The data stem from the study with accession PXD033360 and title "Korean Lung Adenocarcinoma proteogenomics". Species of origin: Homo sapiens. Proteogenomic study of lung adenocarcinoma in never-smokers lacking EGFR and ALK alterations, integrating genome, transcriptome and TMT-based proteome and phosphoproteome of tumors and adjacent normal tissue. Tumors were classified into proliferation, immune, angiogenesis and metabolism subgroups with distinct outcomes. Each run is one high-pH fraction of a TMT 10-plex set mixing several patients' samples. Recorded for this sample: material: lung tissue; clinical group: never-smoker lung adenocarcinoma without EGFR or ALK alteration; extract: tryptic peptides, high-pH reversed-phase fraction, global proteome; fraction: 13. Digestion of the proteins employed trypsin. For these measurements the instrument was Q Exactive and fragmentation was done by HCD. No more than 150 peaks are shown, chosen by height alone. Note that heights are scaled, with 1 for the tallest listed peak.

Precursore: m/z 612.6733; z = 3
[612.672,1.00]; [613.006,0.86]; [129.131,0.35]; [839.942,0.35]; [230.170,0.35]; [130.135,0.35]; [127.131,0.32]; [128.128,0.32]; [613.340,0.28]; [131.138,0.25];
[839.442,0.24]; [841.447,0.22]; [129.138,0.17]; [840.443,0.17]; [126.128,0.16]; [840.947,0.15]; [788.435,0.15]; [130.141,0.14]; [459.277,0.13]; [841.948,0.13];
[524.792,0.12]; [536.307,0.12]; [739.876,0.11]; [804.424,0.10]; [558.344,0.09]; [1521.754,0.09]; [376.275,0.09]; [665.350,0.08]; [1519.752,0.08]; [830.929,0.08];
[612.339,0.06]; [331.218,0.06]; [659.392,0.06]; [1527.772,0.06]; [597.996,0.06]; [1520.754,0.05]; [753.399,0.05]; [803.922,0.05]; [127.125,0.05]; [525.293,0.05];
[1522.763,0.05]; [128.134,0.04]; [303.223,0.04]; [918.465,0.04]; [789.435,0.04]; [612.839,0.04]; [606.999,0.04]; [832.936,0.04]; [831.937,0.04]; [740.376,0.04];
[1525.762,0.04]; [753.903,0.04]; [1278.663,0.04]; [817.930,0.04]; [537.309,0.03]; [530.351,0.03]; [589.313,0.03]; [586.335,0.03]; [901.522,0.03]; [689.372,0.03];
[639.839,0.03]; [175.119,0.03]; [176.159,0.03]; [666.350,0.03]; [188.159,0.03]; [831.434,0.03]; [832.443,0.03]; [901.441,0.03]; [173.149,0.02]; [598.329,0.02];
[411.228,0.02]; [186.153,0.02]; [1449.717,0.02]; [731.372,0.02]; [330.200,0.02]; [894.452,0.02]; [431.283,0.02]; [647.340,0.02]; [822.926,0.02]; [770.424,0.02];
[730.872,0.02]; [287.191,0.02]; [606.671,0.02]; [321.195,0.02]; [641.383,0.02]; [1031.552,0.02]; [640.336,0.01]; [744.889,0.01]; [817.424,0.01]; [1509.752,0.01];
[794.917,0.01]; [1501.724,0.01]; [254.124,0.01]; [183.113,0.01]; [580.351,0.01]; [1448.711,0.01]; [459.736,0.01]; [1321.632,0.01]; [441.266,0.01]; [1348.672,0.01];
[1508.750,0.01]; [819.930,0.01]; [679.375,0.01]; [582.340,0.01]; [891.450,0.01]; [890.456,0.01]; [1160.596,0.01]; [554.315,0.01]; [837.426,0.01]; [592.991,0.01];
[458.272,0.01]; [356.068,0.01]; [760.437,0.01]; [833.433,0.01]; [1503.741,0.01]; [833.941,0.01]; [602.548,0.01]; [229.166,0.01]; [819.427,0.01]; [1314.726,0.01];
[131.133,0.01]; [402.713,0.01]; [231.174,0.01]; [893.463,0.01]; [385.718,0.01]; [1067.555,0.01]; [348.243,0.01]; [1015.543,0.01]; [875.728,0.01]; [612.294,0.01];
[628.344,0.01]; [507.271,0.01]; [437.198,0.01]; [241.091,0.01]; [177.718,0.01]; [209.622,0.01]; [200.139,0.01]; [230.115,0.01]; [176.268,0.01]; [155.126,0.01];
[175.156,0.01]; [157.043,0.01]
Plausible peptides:
#1 (+229.16)-TQVTELNREC(+57.02)K(+229.16), probability 0.99
PTMs: a TMT 6/10/11-plex tag on the N-terminus, carbamidomethylation on C10 and a TMT 6/10/11-plex tag on K11; Mass error: +0.2 ppm; Bond coverage: 10 of 10; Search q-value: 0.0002; Protein match: Envoplakin (EVPL, Q92817); Taxon: Homo sapiens; Measured neutral mass: 1834.998 Da
Assignments: 126.128 (reporter ion), 127.125 (reporter ion), 127.131 (reporter ion), 128.128 (reporter ion), 128.134 (reporter ion), 129.131 (reporter ion), 129.138 (reporter ion), 130.135 (reporter ion), 130.141 (reporter ion), 131.133 (reporter ion), 131.138 (reporter ion), 230.170 (cleaved tag), 231.174 (cleaved tag iso1), 303.223 (a1), 331.218 (b1), 376.275 (y1), 402.713 (y4-NH3^2), 411.228 (y4^2), 431.283 (a2), 441.266 (b2-H2O), 459.277 (b2), 459.736 (y5-NH3^2), 524.792 (y6^2), 525.293 (y6^2 iso1), 530.351 (a3), 536.307 (y2), 537.309 (y2 iso1), 558.344 (b3), 586.335 (b8^2), 589.313 (y7^2), 606.671 (prec-H2O^3), 606.999 (prec-NH3^3), 612.672 (prec^3), 613.006 (prec^3 iso1), 613.340 (prec^3 iso2), 639.839 (y8^2), 640.336 (y8^2 iso1), 641.383 (b4-H2O), 647.340 (y3-H2O), 659.392 (b4), 665.350 (y3), 666.350 (y3 iso1), 689.372 (y9^2), 730.872 (b10^2), 731.372 (b10^2 iso1), 744.889 (y10-NH3^2), 753.399 (y10^2), 753.903 (y10^2 iso1), 760.437 (a5), 770.424 (b5-H2O), 788.435 (b5), 789.435 (b5 iso1), 804.424 (y4-NH3), 901.522 (b6), 918.465 (y5-NH3), 1031.552 (y6-NH3), 1160.596 (y7-NH3), 1278.663 (y8)